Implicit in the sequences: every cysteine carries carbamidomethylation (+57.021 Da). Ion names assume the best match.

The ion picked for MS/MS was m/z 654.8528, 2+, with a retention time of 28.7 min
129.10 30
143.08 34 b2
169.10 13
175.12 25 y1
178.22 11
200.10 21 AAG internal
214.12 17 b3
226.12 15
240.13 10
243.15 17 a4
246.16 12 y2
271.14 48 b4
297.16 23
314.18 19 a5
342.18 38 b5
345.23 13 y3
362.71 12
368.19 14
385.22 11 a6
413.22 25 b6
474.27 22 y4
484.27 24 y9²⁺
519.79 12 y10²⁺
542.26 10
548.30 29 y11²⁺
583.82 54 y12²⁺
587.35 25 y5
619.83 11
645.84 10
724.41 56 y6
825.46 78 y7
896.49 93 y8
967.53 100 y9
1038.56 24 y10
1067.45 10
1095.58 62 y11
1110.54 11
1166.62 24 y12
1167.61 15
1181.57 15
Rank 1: AAAGAAATHLEVAR, probability 99%
PTMs: none
Precursor error: -2.7 ppm
Explained intensity: 81%
Backbone bonds with an ion: 12 of 13
Species: Homo sapiens

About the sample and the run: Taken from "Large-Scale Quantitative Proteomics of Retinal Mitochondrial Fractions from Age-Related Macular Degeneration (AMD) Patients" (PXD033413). The sample originates from Homo sapiens. Conditions of this sample: material: retinal pigment epithelium, organelle-enriched fraction; clinical group: early AMD (Minnesota Grading System stage 2). The peptides come from proteins digested with trypsin. MS used: Orbitrap Fusion Lumos.